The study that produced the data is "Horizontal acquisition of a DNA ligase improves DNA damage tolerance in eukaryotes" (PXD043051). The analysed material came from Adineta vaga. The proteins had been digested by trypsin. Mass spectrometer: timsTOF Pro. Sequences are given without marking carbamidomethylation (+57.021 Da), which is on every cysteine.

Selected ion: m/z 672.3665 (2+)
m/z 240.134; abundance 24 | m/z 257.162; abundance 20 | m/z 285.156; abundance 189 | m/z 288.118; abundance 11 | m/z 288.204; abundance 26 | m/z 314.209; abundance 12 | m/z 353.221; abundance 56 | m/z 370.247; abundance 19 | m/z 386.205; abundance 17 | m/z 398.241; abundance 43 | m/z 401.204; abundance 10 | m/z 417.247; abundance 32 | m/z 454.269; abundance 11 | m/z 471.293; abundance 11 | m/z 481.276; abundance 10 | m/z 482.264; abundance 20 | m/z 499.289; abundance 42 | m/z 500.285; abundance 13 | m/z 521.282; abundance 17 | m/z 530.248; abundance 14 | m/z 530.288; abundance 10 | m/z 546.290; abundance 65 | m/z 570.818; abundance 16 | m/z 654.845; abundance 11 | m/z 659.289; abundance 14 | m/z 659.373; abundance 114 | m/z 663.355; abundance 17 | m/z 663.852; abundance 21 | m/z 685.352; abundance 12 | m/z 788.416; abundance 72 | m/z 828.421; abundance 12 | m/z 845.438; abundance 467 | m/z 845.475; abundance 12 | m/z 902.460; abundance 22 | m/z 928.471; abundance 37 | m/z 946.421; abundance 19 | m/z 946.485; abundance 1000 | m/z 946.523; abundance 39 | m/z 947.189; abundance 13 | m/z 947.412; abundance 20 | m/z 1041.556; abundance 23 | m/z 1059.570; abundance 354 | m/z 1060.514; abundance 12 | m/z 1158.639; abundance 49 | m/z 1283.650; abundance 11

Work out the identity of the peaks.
{"288.20": "y2 +LR", "417.25": "y3 +E", "546.29": "y4 +E", "659.37": "y5 +L", "788.42": "y6 +E", "845.44": "y7 +G", "946.49": "y8 +T", "1059.57": "y9 +I", "530.29": "y9 2+", "1158.64": "y10 +V", "285.16": "b3 +ANV", "398.24": "b4 +I", "499.29": "b5 +T", "685.35": "b7 +GE", "928.47": "y8-H2O", "1041.56": "y9-H2O", "521.28": "y9-H2O 2+", "570.82": "y10-H2O 2+", "481.28": "b5-H2O", "482.26": "b5-NH3", "257.16": "a3", "370.25": "a4", "471.29": "a5", "663.36": "parent-H2O 2+", "663.85": "parent-NH3 2+", "288.12": "int(TGE)", "314.21": "int(VIT)", "401.20": "int(ITGE)"}

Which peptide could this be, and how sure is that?
ANVITGELEELR - almost certain

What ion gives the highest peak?
m/z 946.485 represents y8, namely the last 8 residues (TGELEELR), charge 1+.

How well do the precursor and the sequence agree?
The error is +6.8 ppm relative to the theoretical m/z of 672.3619.

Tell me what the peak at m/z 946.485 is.
The peak at m/z 946.485 comes from y8, that is, the last 8 residues (TGELEELR), charge 1+.